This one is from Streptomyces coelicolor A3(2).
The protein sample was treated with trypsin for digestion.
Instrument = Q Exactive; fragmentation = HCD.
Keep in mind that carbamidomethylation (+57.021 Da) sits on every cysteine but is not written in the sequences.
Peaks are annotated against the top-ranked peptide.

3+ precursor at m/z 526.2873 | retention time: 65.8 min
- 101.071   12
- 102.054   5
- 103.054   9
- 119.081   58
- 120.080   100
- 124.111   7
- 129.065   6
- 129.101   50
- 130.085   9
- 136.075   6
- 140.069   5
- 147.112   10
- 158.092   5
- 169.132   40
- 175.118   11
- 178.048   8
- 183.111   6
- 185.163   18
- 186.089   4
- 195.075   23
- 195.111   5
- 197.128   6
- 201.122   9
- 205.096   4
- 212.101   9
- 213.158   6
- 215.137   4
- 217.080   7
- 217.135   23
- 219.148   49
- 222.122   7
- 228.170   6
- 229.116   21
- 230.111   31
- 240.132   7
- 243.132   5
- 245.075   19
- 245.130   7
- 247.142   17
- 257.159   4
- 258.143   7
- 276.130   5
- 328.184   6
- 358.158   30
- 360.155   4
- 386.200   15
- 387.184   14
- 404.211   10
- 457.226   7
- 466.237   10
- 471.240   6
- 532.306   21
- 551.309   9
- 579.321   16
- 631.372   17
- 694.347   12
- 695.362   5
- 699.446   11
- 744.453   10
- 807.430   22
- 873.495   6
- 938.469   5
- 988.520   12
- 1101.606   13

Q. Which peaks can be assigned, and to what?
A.
mz,ion
120.080,imm F
129.101,y1-H2O
230.111,b2
358.158,int. LDE
532.306,y4
631.372,y5
386.200,y3-H2O
387.184,y3-NH3
1101.606,y9
101.071,imm Q
988.520,y8
404.211,y3
147.112,y1
744.453,y6
212.101,b2-H2O
551.309,y9²⁺
130.085,y1-NH3
457.226,int. VLDE
258.143,y2-H2O
471.240,int. LDEL
873.495,y7
328.184,int. VLD
102.054,imm E
360.155,b3-NH3

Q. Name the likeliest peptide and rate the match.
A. TQFVLDELVKQEK
P(correct): 99%

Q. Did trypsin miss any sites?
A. 1, on the C-terminal side of K10.